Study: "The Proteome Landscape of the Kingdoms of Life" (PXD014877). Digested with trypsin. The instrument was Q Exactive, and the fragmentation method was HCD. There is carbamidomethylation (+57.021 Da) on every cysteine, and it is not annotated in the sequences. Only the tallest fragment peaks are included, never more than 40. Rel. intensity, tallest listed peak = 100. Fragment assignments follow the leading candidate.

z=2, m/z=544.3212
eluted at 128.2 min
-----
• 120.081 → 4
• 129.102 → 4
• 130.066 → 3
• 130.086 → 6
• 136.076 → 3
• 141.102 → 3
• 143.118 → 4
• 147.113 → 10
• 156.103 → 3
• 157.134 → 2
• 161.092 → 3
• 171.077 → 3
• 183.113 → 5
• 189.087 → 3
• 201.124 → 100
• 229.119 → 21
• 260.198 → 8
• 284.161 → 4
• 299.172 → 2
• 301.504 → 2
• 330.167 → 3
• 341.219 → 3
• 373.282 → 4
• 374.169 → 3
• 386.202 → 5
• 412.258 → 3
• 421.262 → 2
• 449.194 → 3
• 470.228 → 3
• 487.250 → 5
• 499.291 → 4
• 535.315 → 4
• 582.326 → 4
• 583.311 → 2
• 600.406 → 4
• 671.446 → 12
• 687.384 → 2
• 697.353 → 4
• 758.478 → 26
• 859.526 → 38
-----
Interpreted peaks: 147.11 -> y1; 260.20 -> y2; 373.28 -> y3; 600.41 -> y5; 671.45 -> y6; 758.48 -> y7; 859.53 -> y8; 229.12 -> b2; 330.17 -> b3; 129.10 -> y1-H2O; 130.09 -> y1-NH3; 421.26 -> y8-H2O++; 470.23 -> b5-H2O; 697.35 -> b7-H2O; 201.12 -> a2; 535.32 -> precursor-H2O++; 161.09 -> internal TS-CO; 171.08 -> internal TS-H2O; 189.09 -> internal TS; 299.17 -> internal ANL; 341.22 -> internal NLL; 374.17 -> internal TSAN; 386.20 -> internal SANL; 412.26 -> internal ANLL
Proposed peptide: DLTSANLLLK
Probability: 65%
Could also be: DLTSANILLK (prob. 30%)
The I/L forms fit the peaks equally well.
Neutral mass: 1086.628 Da